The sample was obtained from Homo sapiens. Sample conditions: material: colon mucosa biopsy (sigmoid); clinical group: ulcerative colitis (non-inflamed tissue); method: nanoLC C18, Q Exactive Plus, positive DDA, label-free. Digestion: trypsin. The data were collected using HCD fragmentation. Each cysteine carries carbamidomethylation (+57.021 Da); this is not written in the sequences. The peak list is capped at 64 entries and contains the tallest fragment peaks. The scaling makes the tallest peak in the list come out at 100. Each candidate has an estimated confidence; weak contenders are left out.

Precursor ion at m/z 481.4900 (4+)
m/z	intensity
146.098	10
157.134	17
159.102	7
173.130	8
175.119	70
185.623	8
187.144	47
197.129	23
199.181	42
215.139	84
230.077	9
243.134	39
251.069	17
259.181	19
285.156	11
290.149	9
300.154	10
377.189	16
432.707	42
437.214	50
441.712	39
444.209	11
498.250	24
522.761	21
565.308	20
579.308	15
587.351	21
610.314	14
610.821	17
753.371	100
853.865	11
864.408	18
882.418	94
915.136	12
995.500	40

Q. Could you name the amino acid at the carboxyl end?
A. Residue: arginine (R).

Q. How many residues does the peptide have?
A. 16 amino acid residues.

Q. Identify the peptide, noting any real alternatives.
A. TLNDELEIIEGMKFDR (prob. 90%)

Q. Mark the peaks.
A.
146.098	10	?
157.134	17	?
159.102	7	?
173.130	8	?
175.119	70	y1+
185.623	8	?
187.144	47	a2+
197.129	23	b2-H2O+
199.181	42	?
215.139	84	b2+
230.077	9	internal-ND
243.134	39	internal-EL
251.069	17	?
259.181	19	?
285.156	11	?
290.149	9	y2+
300.154	10	internal-IEG
377.189	16	y6++
432.707	42	y7-H2O++
437.214	50	y3+
441.712	39	y7++
444.209	11	b4+
498.250	24	y8++
522.761	21	?
565.308	20	y4+
579.308	15	?
587.351	21	?
610.314	14	y10-H2O++
610.821	17	y10-H2O++ isotope
753.371	100	y6+
853.865	11	?
864.408	18	y7-H2O+
882.418	94	y7+
915.136	12	?
995.500	40	y8+

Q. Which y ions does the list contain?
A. y1, y2, y3, y4, y6, y7 and y8.